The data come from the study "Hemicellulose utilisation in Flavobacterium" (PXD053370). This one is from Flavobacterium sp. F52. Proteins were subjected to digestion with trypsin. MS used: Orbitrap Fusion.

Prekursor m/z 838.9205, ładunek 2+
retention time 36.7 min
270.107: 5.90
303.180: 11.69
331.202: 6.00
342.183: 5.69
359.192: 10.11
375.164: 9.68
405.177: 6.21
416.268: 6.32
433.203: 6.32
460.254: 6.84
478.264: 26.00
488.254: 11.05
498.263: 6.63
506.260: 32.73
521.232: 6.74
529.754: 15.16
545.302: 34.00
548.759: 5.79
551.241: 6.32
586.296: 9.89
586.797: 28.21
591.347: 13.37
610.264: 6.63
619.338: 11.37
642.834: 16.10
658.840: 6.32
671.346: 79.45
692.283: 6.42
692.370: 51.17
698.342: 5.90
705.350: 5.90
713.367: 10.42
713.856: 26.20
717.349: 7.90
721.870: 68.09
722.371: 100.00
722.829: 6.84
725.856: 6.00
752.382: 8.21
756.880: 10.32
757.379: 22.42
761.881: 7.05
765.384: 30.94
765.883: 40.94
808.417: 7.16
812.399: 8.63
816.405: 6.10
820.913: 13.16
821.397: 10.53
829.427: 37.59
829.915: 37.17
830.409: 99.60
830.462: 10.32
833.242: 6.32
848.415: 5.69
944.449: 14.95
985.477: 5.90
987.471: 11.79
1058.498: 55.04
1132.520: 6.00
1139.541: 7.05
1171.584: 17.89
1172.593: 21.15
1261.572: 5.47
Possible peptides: {"FSTGLLNDHFEIAGR": "low", "FSTGLLNDHFELAGR": "low"}
Measured neutral mass: 1675.826 Da
Peak assignments, assuming the first:
270.107: 5.90 ?
303.180: 11.69 y3
331.202: 6.00 ?
342.183: 5.69 ?
359.192: 10.11 int STGL
375.164: 9.68 b4-H2O
405.177: 6.21 ?
416.268: 6.32 y4
433.203: 6.32 ?
460.254: 6.84 ?
478.264: 26.00 a5
488.254: 11.05 b5-H2O
498.263: 6.63 ?
506.260: 32.73 b5
521.232: 6.74 y9-NH3++
529.754: 15.16 y9++
545.302: 34.00 y5
548.759: 5.79 ?
551.241: 6.32 ?
586.296: 9.89 y10++
586.797: 28.21 ?
591.347: 13.37 a6
610.264: 6.63 ?
619.338: 11.37 b6
642.834: 16.10 y11++
658.840: 6.32 ?
671.346: 79.45 y12++
692.283: 6.42 ?
692.370: 51.17 y6
698.342: 5.90 ?
705.350: 5.90 ?
713.367: 10.42 y13-NH3++
713.856: 26.20 ?
717.349: 7.90 ?
721.870: 68.09 y13++
722.371: 100.00 y13++ iso1
722.829: 6.84 ?
725.856: 6.00 ?
752.382: 8.21 ?
756.880: 10.32 y14-NH3++
757.379: 22.42 ?
761.881: 7.05 ?
765.384: 30.94 y14++
765.883: 40.94 y14++ iso1
808.417: 7.16 ?
812.399: 8.63 y7-NH3
816.405: 6.10 ?
820.913: 13.16 ?
821.397: 10.53 ?
829.427: 37.59 y7
829.915: 37.17 prec-H2O++
830.409: 99.60 prec-NH3++
830.462: 10.32 ?
833.242: 6.32 ?
848.415: 5.69 b8
944.449: 14.95 y8
985.477: 5.90 b9
987.471: 11.79 ?
1058.498: 55.04 y9
1132.520: 6.00 b10
1139.541: 7.05 ?
1171.584: 17.89 y10
1172.593: 21.15 y10 iso1
1261.572: 5.47 b11